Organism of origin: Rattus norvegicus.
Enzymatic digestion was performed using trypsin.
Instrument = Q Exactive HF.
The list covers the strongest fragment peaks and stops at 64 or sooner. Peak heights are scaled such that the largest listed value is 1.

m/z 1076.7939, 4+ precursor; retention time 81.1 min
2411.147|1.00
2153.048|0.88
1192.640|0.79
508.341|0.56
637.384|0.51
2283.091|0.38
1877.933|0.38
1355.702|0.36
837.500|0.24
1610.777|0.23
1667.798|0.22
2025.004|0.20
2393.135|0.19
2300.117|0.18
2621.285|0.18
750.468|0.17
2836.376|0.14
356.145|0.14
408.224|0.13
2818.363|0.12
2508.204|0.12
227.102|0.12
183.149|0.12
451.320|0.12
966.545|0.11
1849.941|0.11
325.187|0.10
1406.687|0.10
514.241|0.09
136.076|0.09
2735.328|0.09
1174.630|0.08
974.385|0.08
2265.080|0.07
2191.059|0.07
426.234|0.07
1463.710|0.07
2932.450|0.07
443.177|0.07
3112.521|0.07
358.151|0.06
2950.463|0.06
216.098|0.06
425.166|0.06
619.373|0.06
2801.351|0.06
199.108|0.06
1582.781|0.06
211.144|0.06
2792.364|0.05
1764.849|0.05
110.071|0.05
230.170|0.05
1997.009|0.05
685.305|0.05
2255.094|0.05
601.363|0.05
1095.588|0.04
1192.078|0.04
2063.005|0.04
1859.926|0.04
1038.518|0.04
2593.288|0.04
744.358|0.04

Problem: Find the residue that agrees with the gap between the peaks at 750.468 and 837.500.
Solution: Subtraction gives 87.032, which matches the residue mass of serine (S) (87.032).

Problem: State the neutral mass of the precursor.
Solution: Neutral mass = 4 × (m/z − 1.00728) = 4303.146 Da.

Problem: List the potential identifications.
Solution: YGHGVSEEDK(+304.21)GFGPIFEEQPINTIYPEESLEGK(+304.21)
Confidence: near certain, 99%

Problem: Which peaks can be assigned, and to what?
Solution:
* 2411.147 = b19+
* 1192.640 = y8+
* 508.341 = y2+
* 637.384 = y3+
* 2283.091 = b18+
* 1877.933 = b15+
* 1355.702 = y9+
* 837.500 = y5+
* 1610.777 = b12+
* 1667.798 = b13+
* 2025.004 = b16+
* 2393.135 = b19-H2O+
* 2621.285 = b21+
* 750.468 = y4+
* 2836.376 = b23+
* 356.145 = int(PEE)
* 2818.363 = b23-H2O+
* 2508.204 = b20+
* 227.102 = int(PE)
* 183.149 = int(PI-CO)
* 451.320 = y1+
* 966.545 = y6+
* 1849.941 = a15+
* 325.187 = int(PIN)
* 1406.687 = b10+
* 514.241 = b5+
* 136.076 = Y immonium
* 2735.328 = b22+
* 1174.630 = y8-H2O+
* 974.385 = b9+
* 2265.080 = b18-H2O+
* 426.234 = int(PINT)
* 1463.710 = b11+
* 2932.450 = b24-NH3+
* 443.177 = int(PEES)
* 3112.521 = b25+
* 358.151 = b3+
* 216.098 = int(NT)
* 619.373 = y3-H2O+
* 199.108 = int(PE-CO)
* 1582.781 = a12+
* 211.144 = int(PI)
* 1764.849 = b14+
* 110.071 = H immonium
* 1997.009 = a16+
* 685.305 = int(PEESLE)
* 2255.094 = a18+
* 1095.588 = y7+
* 1859.926 = b15-H2O+
* 2593.288 = a21+
* 744.358 = int(PIFEEQ)

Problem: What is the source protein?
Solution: Contactin-1 (Cntn1, Q63198), residues 28 to 60.

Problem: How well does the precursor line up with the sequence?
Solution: From the calculated m/z, 1076.7937, an error of +0.2 ppm follows.